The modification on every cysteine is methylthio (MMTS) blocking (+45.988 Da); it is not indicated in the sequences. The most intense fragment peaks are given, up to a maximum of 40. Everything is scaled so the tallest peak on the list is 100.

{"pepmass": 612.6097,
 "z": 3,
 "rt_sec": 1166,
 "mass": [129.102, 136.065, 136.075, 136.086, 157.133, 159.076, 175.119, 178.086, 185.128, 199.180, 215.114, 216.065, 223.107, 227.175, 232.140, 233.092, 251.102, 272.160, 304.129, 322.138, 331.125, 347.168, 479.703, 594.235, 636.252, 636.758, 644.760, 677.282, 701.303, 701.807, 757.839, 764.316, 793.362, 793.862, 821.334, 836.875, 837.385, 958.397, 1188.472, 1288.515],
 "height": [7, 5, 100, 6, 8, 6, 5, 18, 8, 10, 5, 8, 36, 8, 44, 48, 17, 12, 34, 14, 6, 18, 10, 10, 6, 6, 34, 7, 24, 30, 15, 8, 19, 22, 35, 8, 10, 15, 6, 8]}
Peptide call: YSALITNDHGSSQDDGR - secure, 99%
PTMs: none
Molecular formula: C74H114N24O31
Calculated mass: 1834.8082 Da
Intensity explained: 91%
Bond coverage: 13 of 16
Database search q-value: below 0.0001
Source protein: LOW QUALITY PROTEIN: obscurin-like (LOC103507575, A0A3Q0IPJ2)
Residues: 1212-1228
Protein's organism: Diaphorina citri
Residues the ladder does not order: N7-D8, S12-D14
Ions assigned: imm Y at 136.075, internal AL-CO at 157.133, internal SA at 159.076, y1 at 175.119, internal AL at 185.128, internal LI-CO at 199.180, y2-NH3 at 215.114, a2 at 223.107, internal LI at 227.175, y2 at 232.140, b2-H2O at 233.092, b2 at 251.102, internal SAL at 272.160, b3-H2O at 304.129, b3 at 322.138, internal TND at 331.125, y3 at 347.168, y9 2+ at 479.703, y11 2+ at 594.235, y12-NH3 2+ at 636.252, y12-NH3 2+ iso1 at 636.758, y12 2+ at 644.760, y6 at 677.282, y13 2+ at 701.303, y13 2+ iso1 at 701.807, y14 2+ at 757.839, y7 at 764.316, y15 2+ at 793.362, y15 2+ iso1 at 793.862, y8 at 821.334, y16 2+ at 836.875, y9 at 958.397, y12 at 1288.515

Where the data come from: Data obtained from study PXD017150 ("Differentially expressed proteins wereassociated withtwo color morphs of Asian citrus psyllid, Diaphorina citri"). The sample was obtained from Diaphorina citri. Proteolysis was carried out with trypsin. The instrument in this experiment was Q Exactive.